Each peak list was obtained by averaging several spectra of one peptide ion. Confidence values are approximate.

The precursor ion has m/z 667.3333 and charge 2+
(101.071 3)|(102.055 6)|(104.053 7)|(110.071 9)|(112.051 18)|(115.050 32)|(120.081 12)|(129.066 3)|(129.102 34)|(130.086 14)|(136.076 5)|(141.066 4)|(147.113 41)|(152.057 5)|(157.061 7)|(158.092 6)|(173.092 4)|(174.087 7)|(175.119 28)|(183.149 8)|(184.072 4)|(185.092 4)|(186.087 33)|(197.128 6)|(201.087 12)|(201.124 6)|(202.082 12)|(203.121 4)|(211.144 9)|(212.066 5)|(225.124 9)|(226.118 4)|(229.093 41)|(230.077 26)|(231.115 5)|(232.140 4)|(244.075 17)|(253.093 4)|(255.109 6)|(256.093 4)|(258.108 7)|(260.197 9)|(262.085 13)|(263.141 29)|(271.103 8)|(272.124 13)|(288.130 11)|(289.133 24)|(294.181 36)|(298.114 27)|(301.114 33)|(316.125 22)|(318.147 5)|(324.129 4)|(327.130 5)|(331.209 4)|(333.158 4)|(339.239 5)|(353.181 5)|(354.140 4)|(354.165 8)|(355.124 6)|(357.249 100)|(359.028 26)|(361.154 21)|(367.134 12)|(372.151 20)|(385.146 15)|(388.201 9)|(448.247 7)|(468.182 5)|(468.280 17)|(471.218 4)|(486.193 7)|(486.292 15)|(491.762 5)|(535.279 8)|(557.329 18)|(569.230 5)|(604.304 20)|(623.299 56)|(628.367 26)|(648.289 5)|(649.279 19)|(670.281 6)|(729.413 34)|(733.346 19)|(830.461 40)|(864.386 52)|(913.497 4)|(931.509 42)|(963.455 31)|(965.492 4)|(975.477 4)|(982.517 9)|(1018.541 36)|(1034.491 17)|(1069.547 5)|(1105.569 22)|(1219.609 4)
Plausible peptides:
1. [Carbamyl]-ANSSTTTAAEPLK (prob. 0.99)
PTMs: carbamylation on the N-terminus | Explained intensity: 43% | Backbone bonds with an ion: 12 of 12 | Protein match: Phosphate acetyltransferase (pta, P0A9M8) | Taxon: Escherichia coli | Order not shown by the fragments: none
Fragment assignments:
147.113	y1
260.197	y2
357.249	y3
486.292	y4
557.329	y5
628.367	y6
729.413	y7
830.461	y8
931.509	y9
1018.541	y10
1105.569	y11
1219.609	y12
115.050	b1
229.093	b2
316.125	b3
129.102	y1-H2O
130.086	y1-NH3
339.239	y3-H2O
468.280	y4-H2O
913.497	y9-H2O
212.066	b2-NH3
298.114	b3-H2O
385.146	b4-H2O
486.193	b5-H2O
288.130	a3
272.124	internal AAE
102.055	immonium E

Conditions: This one is from Escherichia coli. Fragmented using HCD.